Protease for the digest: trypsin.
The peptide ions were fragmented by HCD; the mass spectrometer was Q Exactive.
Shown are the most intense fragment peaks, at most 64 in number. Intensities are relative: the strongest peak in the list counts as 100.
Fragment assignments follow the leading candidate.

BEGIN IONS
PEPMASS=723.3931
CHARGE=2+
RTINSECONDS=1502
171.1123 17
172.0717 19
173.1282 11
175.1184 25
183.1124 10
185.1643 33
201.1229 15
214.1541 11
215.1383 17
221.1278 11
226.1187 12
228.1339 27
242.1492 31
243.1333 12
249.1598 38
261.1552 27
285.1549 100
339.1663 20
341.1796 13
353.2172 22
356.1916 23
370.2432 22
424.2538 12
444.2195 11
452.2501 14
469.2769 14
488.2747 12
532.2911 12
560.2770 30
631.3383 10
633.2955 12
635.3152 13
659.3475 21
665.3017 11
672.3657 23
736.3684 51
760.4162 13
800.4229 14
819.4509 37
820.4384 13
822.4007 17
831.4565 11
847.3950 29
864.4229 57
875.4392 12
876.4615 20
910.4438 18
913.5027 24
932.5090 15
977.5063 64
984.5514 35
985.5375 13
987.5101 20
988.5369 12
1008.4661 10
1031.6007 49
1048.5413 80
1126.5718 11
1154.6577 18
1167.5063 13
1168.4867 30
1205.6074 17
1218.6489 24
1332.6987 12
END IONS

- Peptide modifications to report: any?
  Yes. To report: oxidation on M9.

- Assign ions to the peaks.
  261.1552 y3, 635.3152 y6, 736.3684 y7, 864.4229 y8, 977.5063 y9, 1048.5413 y10, 1218.6489 y12, 1332.6987 y13, 228.1339 b2, 285.1549 b3, 469.2769 b5, 672.3657 y7-CH4SO, 800.4229 y8-CH4SO, 847.3950 y8-NH3, 913.5027 y9-CH4SO, 984.5514 y10-CH4SO, 1154.6577 y12-CH4SO, 452.2501 b5-NH3, 242.1492 int. GLA, 356.1916 int. NGLA

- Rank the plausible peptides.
  INGLALQTM[Oxidation]NLGGK
Match probability: 99%

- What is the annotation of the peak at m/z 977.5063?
  The m/z 977.5063 peak is y9, meaning the last 9 residues (LQTMNLGGK), charge 1+.

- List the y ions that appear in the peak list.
  y3, y6, y7, y8, y9, y10, y12 and y13.

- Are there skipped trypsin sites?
  It has none.

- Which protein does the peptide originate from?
  Probable inactive receptor kinase At1g27190 (LOC104211792, A0A1U7VBL7, Nicotiana sylvestris), residues 74 to 87; number of other genes with the same peptide: 2.